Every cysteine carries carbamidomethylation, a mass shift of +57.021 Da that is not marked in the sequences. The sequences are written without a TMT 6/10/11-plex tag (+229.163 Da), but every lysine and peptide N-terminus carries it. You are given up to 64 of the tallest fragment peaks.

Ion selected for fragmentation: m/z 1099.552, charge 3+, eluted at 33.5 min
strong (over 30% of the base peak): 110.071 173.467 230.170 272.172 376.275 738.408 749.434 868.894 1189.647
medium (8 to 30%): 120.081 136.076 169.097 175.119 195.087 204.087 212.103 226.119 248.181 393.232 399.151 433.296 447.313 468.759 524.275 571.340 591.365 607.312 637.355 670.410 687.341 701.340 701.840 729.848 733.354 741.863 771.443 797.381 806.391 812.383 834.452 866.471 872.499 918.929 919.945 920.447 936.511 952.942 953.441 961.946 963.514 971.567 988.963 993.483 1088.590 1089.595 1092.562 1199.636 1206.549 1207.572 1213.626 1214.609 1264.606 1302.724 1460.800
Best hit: NGVAVHEYNPGDELNFLGYLN[+0.9840]GTGTGK with an M+1 precursor, low, 55%; NGVAVHEYNPGDELN[+0.9840]FLGYLN[+0.9840]GTGTGK, very low, 10%
Deamidation and a 13C precursor both add about 1 Da.
Neutral mass: 3295.634 Da (M+1 peak)
Annotation under the best match: 110.07 (immonium H), 120.08 (immonium F), 136.08 (immonium Y), 230.17 (tag ion), 376.28 (y1+), 399.15 (internal PGDE), 433.30 (y2+), 468.76 (b7++), 571.34 (b4+), 591.37 (y4+), 607.31 (b9++), 670.41 (b5+), 733.35 (b12-NH3++), 741.86 (b12++), 749.43 (y6+), 797.38 (b13-H2O++), 806.39 (b13++), 834.45 (y14-NH3++), 919.95 (b15++), 920.45 (b15++ iso1), 936.51 (b7+), 993.48 (b16++), 1213.63 (b9+)

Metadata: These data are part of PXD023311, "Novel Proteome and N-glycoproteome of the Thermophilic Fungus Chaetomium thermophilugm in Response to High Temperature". The material is from Thermochaetoides thermophila. Recorded for this sample: strain: CGMCC 3.17990; material: mycelium; medium: CCM medium; time: 3 days growth; temperature: 30, 50 and 55 °C mixed in one TMT set; fraction: 2. Digestion protease: trypsin. Spectra were recorded on Q Exactive Plus using HCD fragmentation.